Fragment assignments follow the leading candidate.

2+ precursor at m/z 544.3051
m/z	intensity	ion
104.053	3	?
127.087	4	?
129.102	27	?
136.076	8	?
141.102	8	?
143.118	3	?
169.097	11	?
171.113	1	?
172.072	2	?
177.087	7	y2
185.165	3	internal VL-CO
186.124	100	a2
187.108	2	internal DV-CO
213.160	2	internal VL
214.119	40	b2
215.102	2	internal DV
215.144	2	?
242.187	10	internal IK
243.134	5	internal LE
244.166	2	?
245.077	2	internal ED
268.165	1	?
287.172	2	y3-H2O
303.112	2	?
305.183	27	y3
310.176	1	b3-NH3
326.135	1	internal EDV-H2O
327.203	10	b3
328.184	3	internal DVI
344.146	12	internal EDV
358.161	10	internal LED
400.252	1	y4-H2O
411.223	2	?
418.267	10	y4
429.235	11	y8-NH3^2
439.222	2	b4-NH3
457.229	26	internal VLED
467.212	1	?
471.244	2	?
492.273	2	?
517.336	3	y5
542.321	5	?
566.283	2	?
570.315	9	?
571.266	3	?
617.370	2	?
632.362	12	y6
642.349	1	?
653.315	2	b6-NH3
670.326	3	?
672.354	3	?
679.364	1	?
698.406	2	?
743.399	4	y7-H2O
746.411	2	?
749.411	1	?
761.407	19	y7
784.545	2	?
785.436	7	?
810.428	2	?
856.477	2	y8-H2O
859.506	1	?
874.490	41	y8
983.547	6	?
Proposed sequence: NVLEDVIKSA (99%)
Molecular formula: C47H82N12O17
Monoisotopic mass: 1086.5921 Da
Taxon: Methanococcus maripaludis
Specificity: one end was not made by the enzyme

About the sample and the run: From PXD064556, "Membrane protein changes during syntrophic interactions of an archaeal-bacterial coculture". Species listed for the study: Nitratidesulfovibrio vulgaris str. Hildenborough and Methanococcus maripaludis S2. Experimental condition: treatment: monoculture; material: whole cells; medium: CCMA medium, anaerobic, 37 °C; time: stationary phase. The peptides result from digestion with trypsin. Instrument: Orbitrap Exploris 480 (fragmentation by HCD).